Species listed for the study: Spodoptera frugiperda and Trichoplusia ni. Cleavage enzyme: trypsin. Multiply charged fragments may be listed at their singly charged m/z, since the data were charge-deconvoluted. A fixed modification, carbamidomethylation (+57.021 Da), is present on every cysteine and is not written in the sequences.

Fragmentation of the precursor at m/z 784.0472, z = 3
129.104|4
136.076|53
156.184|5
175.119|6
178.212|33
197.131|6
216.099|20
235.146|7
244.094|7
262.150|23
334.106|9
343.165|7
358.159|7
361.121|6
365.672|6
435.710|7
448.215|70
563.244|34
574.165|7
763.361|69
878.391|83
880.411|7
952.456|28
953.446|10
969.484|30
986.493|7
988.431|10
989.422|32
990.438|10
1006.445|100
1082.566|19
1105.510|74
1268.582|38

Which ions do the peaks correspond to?
175.119 (y_1); 262.150 (y_2); 448.215 (y_4); 563.244 (y_5); 763.361 (y_7); 878.391 (y_8); 1006.445 (y_9); 1105.510 (y_10); 1268.582 (y_11); 216.099 (b_2); 969.484 (b_9); 1082.566 (b_10); 988.431 (y_9-H2O); 989.422 (y_9-NH3); 952.456 (b_9-NH3); 244.094 (internal-QD); 343.165 (internal-VQD); 136.076 (imm(Y))

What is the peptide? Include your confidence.
NTGLQNQNVLYVQDSLDGESR (almost certain)

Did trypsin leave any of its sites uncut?
Zero missed sites.

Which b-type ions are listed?
b2, b9 and b10.